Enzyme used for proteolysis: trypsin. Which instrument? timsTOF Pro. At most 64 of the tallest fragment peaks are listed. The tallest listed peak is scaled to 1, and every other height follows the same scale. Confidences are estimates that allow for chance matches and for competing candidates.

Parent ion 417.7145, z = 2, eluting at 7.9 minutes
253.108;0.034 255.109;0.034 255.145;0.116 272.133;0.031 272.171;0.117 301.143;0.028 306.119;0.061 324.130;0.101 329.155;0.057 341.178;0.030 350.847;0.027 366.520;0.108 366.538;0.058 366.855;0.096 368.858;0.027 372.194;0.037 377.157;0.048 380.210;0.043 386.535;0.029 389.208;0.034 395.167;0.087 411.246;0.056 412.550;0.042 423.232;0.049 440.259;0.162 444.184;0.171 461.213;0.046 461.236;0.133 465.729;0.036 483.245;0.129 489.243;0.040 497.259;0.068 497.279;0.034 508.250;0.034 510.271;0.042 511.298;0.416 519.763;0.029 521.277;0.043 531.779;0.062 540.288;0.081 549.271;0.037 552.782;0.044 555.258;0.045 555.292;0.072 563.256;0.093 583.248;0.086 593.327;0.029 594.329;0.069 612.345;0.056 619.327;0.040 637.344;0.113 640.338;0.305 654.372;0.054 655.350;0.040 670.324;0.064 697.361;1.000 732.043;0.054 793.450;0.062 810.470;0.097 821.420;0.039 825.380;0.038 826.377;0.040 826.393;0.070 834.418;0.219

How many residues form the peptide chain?
8 residues in total.

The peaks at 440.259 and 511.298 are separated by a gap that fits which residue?
The separation is 71.039, consistent with alanine (A) at residue mass 71.037.

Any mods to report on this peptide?
None to report.

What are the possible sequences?
HGEAPAPR
Chance of being right: 99%

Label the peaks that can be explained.
272.171 (y2); 440.259 (y4); 511.298 (y5); 640.338 (y6); 697.361 (y7); 324.130 (b3); 395.167 (b4); 563.256 (b6); 255.145 (y2-NH3); 423.232 (y4-NH3); 306.119 (b3-H2O); 377.157 (b4-H2O); 834.418 (prec)